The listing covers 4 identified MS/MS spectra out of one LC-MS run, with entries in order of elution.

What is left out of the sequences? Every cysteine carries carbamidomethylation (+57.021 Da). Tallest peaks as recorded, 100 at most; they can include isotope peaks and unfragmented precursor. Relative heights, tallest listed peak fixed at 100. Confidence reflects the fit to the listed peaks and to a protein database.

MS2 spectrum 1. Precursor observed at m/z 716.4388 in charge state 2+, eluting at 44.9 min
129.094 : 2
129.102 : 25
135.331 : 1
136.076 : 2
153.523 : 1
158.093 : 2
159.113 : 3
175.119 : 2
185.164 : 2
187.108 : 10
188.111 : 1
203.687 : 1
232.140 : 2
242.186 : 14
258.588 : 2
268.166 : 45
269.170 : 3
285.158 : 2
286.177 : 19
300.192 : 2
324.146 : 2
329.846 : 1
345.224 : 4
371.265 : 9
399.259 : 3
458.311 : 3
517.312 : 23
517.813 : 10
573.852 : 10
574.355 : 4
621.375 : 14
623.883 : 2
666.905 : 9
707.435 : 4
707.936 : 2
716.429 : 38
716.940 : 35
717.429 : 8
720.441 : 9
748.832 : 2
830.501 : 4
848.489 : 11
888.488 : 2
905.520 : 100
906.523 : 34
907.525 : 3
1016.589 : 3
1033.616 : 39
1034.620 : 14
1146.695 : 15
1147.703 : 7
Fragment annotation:
- 136.076: imm(Y)
- 158.093: y1-NH3+
- 159.113: a2+
- 175.119: y1+
- 187.108: b2+
- 188.111: b2+ 13C
- 232.140: y2+
- 242.186: internal LK
- 268.166: b3-H2O+
- 269.170: b3-H2O+ 13C
- 285.158: internal GQV
- 286.177: b3+
- 300.192: internal SVL
- 345.224: y3+
- 371.265: a4+
- 399.259: b4+
- 458.311: y4+
- 517.312: y9++
- 517.813: y9++ 13C
- 573.852: y10++
- 574.355: y10++ 13C
- 621.375: y5+
- 666.905: y12++
- 707.435: parent-H2O++
- 707.936: parent-H2O++ 13C
- 720.441: y6+
- 848.489: y7+
- 888.488: y8-NH3+
- 905.520: y8+
- 906.523: y8+ 13C
- 907.525: y8+ 13C2
- 1016.589: y9-NH3+
- 1033.616: y9+
- 1034.620: y9+ 13C
- 1146.695: y10+
- 1147.703: y10+ 13C
Rank 1: VSVLKGQVYILGR
Reliability: 0.99
Competing matches: -
Molecular formula: C66H114N18O17
Error: +1.5 ppm

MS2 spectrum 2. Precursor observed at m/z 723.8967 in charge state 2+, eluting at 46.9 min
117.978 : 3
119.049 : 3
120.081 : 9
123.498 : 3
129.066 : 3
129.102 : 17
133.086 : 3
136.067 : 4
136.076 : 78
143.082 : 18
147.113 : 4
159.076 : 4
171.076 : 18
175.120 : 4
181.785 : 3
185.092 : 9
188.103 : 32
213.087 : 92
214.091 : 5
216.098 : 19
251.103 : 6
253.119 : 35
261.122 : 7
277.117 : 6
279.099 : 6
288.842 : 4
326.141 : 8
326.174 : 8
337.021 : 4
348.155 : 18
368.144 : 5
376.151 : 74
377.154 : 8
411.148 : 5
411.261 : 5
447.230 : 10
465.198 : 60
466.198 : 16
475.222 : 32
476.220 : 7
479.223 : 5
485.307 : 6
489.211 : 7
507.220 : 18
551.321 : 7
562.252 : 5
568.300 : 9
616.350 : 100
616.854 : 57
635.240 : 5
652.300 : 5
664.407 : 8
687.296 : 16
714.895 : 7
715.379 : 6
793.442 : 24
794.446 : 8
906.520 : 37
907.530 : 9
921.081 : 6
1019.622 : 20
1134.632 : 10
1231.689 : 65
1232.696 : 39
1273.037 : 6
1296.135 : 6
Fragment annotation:
- 120.081: imm(F)
- 129.102: y1-H2O+
- 147.113: y1+
- 188.103: a2+
- 216.098: b2+
- 411.148: b4-NH3+
- 551.321: y4+
- 568.300: internal PDILE
- 616.350: y10++
- 616.854: y10++ 13C
- 664.407: y5+
- 714.895: parent-H2O++
- 715.379: parent-NH3++
- 793.442: y6+
- 794.446: y6+ 13C
- 906.520: y7+
- 907.530: y7+ 13C
- 1019.622: y8+
- 1134.632: y9+
- 1231.689: y10+
- 1232.696: y10+ 13C
Rank 1: NTPDILEIEFKK
Reliability: 0.99
Competing matches: -
Molecular formula: C66H107N15O21
Error: +1.6 ppm

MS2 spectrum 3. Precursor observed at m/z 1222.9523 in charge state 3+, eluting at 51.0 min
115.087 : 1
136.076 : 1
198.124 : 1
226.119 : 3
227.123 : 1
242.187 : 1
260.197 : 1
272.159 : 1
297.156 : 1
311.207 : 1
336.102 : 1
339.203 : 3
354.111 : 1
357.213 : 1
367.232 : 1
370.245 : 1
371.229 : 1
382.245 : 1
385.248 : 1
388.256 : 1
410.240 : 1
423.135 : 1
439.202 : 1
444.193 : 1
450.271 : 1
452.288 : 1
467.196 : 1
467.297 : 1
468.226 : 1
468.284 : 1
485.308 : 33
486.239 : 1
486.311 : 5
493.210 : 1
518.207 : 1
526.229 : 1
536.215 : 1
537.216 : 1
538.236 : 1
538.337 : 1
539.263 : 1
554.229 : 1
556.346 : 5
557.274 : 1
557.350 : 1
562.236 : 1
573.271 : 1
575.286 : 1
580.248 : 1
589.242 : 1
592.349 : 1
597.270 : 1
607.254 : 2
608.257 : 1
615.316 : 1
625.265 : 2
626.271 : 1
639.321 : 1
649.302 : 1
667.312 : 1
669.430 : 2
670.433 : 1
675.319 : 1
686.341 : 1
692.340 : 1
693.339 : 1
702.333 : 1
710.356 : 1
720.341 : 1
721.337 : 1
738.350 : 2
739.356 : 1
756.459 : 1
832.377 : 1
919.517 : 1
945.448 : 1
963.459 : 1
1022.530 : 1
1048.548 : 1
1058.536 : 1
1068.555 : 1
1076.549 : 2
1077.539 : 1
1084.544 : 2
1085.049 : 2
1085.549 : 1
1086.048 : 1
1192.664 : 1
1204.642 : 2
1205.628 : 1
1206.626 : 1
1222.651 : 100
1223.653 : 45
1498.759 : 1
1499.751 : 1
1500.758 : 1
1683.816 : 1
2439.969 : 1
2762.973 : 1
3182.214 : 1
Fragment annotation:
- 136.076: imm(Y)
- 198.124: internal PQ-CO
- 226.119: internal PQ
- 227.123: internal PQ 13C
- 242.187: y2-H2O+
- 260.197: y2+
- 272.159: internal SLA
- 297.156: internal APQ
- 339.203: internal PQI
- 370.245: y3-H2O+
- 371.229: y3-NH3+
- 388.256: y3+
- 410.240: internal LAPQ
- 467.297: y4-H2O+
- 468.284: y4-NH3+
- 485.308: y4+
- 486.311: y4+ 13C
- 556.346: y5+
- 557.350: y5+ 13C
- 575.286: y10-NH3++
- 669.430: y6+
- 670.433: y6+ 13C
- 756.459: y7+
- 919.517: y8+
- 1084.544: y18++
- 1085.049: y18++ 13C
- 1085.549: y18++ 13C2
- 1086.048: y18++ 13C3
Rank 1: REGAKYVSHGATGKGNDQVRFELSCYSLAPQIK
Reliability: 0.90
Competing matches: -
Molecular formula: C159H252N48O50S
Error: -0.6 ppm

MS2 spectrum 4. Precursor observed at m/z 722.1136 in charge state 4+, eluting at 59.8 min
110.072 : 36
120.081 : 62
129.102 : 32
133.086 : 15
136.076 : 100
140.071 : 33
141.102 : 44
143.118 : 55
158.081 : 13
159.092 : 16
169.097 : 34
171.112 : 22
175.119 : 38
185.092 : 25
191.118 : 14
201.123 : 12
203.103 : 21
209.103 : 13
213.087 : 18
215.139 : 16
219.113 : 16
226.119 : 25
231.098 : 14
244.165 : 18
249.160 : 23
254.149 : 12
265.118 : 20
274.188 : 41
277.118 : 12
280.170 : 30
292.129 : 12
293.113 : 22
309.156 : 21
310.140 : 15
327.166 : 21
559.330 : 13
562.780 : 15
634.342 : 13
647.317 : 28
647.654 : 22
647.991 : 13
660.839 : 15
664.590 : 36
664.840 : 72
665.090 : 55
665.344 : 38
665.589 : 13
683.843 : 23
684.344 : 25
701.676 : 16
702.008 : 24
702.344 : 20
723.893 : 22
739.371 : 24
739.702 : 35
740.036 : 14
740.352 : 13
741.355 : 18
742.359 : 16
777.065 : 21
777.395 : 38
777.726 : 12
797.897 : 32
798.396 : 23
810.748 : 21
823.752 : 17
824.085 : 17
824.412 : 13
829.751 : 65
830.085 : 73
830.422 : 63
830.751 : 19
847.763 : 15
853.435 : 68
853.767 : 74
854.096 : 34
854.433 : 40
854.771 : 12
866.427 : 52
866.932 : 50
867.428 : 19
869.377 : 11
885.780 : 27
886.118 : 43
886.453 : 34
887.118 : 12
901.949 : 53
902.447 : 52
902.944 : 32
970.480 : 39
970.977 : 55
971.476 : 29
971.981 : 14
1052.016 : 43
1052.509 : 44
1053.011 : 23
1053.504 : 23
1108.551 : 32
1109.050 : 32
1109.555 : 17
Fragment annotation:
- 110.072: imm(H)
- 120.081: imm(F)
- 136.076: imm(Y)
- 141.102: internal PA-CO
- 169.097: internal PA
- 175.119: y1+
- 191.118: internal AF-CO
- 203.103: a2+
- 209.103: internal HA
- 213.087: b2-H2O+
- 215.139: internal TI
- 219.113: internal AF
- 226.119: internal PAG
- 231.098: b2+
- 274.188: y2+
- 280.170: y4++
- 310.140: b3-H2O+
- 327.166: internal TPAG
- 559.330: y4+
- 562.780: y9++
- 647.317: y16+++
- 647.654: y16+++ 13C
- 647.991: y16+++ 13C2
- 664.590: y23++++
- 664.840: y23++++ 13C
- 665.090: y23++++ 13C2
- 665.344: y23++++ 13C3
- 683.843: y11++
- 684.344: y11++ 13C
- 701.676: y17+++
- 702.008: y17+++ 13C
- 702.344: y17+++ 13C2
- 739.371: y18+++
- 739.702: y18+++ 13C
- 740.036: y18+++ 13C2
- 741.355: y12++
- 777.065: y19+++
- 777.395: y19+++ 13C
- 777.726: y19+++ 13C2
- 797.897: y13++
- 798.396: y13++ 13C
- 810.748: y20+++
- 829.751: y21+++
- 830.085: y21+++ 13C
- 830.422: y21+++ 13C2
- 830.751: y21+++ 13C3
- 853.435: y22+++
- 853.767: y22+++ 13C
- 854.096: y22+++ 13C2
- 854.433: y22+++ 13C3
- 866.427: y14++
- 866.932: y14++ 13C
- 867.428: y14++ 13C2
- 885.780: y23+++
- 886.118: y23+++ 13C
- 886.453: y23+++ 13C2
- 901.949: y15++
- 902.447: y15++ 13C
- 902.944: y15++ 13C2
- 970.480: y16++
- 970.977: y16++ 13C
- 971.476: y16++ 13C2
- 971.981: y16++ 13C3
- 1052.016: y17++
- 1052.509: y17++ 13C
- 1053.011: y17++ 13C2
- 1053.504: y17++ 13C3
- 1108.551: y18++
- 1109.050: y18++ 13C
- 1109.555: y18++ 13C2
Rank 1: ETPAGTILYHAHLDIEAFTMDREVR
Reliability: 0.99
Competing matches: -
Molecular formula: C127H197N35O40S
Error: +2.6 ppm

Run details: The sample material stems from Homo sapiens. Fragmentation technique: HCD.